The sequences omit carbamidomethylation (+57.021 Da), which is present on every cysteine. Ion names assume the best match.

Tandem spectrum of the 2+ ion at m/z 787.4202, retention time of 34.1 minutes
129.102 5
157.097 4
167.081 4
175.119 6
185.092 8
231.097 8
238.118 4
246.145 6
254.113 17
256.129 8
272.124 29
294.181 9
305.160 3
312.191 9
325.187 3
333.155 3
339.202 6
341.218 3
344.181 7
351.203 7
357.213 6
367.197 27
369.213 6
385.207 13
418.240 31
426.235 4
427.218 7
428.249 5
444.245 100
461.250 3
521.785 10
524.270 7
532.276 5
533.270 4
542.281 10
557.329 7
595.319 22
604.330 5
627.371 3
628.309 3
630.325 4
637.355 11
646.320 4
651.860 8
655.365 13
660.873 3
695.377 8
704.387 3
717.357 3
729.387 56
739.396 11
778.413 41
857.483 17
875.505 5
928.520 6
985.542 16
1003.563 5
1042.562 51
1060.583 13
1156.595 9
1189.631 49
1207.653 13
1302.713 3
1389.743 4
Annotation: y(1)+ +R at 175.119, y(4)+ +TAA at 418.240, y(5)+ +D at 533.270, y(7)+ +PV at 729.387, y(8)+ +K at 857.483, y(9)+ +A at 928.520, y(10)+ +G at 985.542, y(11)+ +G at 1042.562, y(11)++ at 521.785, y(12)+ +F at 1189.631, y(12)++ at 595.319, y(13)+ +I at 1302.713, y(13)++ at 651.860, y(14)+ +S at 1389.743, y(14)++ at 695.377, b(2)+ +(ac)-AA at 185.092, b(3)+ +S at 272.124, b(4)+ +I at 385.207, b(5)+ +F at 532.276, b(7)+ +GG at 646.320, b(8)+ +A at 717.357, b(12)+ at 1156.595, b(2)-H2O+ at 167.081, b(3)-H2O+ at 254.113, b(4)-H2O+ at 367.197, b(7)-H2O+ at 628.309, a(2)+ at 157.097, a(4)+ at 357.213, parent-H2O++ at 778.413, int FGGA at 333.155
Peptide: (ac)-AASIFGGAKPVDTAAR
Assignment confidence: high, 99%
Modifications: acetylation on the N-terminus
Molecular formula: C69H112N20O22
Precursor error: -0.1 ppm
Matched intensity: 60%
Protein's organism: Homo sapiens
Precursor neutral mass: 1572.826 Da

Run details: The sample is from Homo sapiens. Experimental condition: strain: A549; material: cells; treatment: TNF-alpha; extract: FLAG-TNF receptor complex pull-down, in-gel digestion; method: SILAC labelling; fraction: 4. Protease used: trypsin. How were the ions fragmented? By HCD.